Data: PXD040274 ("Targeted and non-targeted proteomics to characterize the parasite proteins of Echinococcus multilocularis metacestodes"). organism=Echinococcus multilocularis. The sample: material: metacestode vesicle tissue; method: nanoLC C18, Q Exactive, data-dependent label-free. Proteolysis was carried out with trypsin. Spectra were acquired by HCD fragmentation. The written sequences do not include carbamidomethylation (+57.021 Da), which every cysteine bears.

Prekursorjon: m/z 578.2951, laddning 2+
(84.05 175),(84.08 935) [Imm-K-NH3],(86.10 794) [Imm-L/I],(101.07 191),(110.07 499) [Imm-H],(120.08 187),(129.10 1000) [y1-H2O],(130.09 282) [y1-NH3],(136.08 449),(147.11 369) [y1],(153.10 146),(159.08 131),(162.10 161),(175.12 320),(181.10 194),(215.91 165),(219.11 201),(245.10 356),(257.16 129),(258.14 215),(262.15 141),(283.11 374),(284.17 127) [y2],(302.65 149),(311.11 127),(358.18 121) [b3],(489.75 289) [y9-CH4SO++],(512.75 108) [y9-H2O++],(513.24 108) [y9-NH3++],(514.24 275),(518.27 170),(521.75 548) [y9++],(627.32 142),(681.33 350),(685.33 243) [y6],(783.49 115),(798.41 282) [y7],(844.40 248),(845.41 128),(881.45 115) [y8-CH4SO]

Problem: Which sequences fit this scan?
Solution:
- IPM(ox)LADTNHK: 99%

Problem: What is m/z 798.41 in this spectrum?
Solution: Assignment for m/z 798.41: y7, i.e. the last 7 residues (LADTNHK), charge 1+.

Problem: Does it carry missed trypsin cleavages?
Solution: It has none.